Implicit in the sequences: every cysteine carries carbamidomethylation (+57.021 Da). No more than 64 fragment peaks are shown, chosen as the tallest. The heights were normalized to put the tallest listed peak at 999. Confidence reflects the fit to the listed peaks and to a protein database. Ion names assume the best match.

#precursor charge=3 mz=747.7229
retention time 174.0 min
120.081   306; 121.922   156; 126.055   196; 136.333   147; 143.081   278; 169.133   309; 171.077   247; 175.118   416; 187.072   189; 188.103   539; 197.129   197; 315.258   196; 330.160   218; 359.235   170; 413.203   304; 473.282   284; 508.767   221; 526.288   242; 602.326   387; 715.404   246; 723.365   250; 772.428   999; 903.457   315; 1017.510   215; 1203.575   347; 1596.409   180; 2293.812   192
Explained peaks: y1 +R at 175.118, y3 +LA at 359.235, y4 +N at 473.282, y5 +E at 602.326, y6 +L at 715.404, y7 +G at 772.428, y8 +M at 903.457, y9 +N at 1017.510, y11 +GE at 1203.575, b7-H2O at 723.365, a2 at 188.103, internal PV-CO at 169.133, internal GE at 187.072, internal PV at 197.129, internal PVSE at 413.203, internal PVSEL at 526.288
Best hit: NTPVSELIALGENMGLENLAR (0.90)
Mods: none; Calculated monoisotopic mass: 2240.1471 Da; Mass error: -0.1 ppm; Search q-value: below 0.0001; Source protein: Transcription termination factor Rho (rho, B4F1V5); Position in protein: 8-28; Order not shown by the fragments: N1-L10, G11-E12, L19-A20

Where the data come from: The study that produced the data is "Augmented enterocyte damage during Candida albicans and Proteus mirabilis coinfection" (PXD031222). Species in the dataset: Candida albicans and Proteus mirabilis HI4320. Sample conditions: strain: HI4320; medium: KBM cell culture medium; treatment: none (unconditioned medium); time: 5 h. Protein cleavage by trypsin. Recorded on Q Exactive HF.